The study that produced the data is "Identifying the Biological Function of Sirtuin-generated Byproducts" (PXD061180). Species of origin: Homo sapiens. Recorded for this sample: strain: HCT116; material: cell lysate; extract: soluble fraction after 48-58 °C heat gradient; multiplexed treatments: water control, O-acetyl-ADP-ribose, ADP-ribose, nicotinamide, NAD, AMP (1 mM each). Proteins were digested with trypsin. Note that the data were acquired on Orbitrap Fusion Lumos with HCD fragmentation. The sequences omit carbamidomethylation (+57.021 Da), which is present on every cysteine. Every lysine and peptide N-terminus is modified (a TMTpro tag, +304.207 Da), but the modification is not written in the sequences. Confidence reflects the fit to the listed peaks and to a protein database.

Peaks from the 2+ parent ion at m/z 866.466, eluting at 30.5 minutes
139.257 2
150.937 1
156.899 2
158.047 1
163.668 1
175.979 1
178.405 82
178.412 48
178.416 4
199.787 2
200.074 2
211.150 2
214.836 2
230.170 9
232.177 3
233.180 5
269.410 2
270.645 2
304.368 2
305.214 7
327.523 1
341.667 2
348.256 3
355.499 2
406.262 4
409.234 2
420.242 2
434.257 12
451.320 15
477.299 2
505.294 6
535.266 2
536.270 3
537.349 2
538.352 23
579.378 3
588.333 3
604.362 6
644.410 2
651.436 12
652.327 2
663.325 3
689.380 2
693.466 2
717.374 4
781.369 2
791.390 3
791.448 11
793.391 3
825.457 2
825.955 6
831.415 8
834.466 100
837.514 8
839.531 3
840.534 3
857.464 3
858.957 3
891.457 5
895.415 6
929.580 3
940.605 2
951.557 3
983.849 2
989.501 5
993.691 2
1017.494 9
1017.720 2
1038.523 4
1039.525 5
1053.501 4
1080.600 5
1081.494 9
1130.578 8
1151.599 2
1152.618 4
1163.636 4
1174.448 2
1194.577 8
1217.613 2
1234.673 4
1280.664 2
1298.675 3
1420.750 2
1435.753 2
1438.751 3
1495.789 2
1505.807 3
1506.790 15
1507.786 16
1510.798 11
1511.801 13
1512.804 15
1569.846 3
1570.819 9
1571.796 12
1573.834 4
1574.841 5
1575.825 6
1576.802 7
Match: EAM[Oxidation]ENWISK - 0.99
Modifications: oxidation on M3; Molecular formula: C64[13C]14H124N14[15N]4O23S; Calculated mass: 1730.9159 Da; Intensity explained: 40%; Backbone bonds with an ion: 8 of 8; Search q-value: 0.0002; Protein: WD repeat, SAM and U-box domain-containing protein 1 (WDSUB1, Q8N9V3); Position in protein: 432-440; Measured neutral mass: 1730.917 Da
Labelled peaks: 305.21 intact tag | 406.26 a1 | 434.26 b1 | 451.32 y1 | 477.30 a2 | 505.29 b2 | 538.35 y2 | 588.33 b3-CH4SO | 651.44 y3 | 652.33 b3 | 717.37 b4-CH4SO | 781.37 b4 | 831.42 b5-CH4SO | 834.47 prec-CH4SO++ | 837.51 y4 | 857.46 prec-H2O++ | 895.42 b5 | 951.56 y5 | 1017.49 b6-CH4SO | 1053.50 a6 | 1080.60 y6 | 1081.49 b6 | 1130.58 b7-CH4SO | 1163.64 y7-CH4SO | 1194.58 b7 | 1217.61 b8-CH4SO | 1234.67 y8-CH4SO | 1280.66 y8-H2O | 1298.68 y8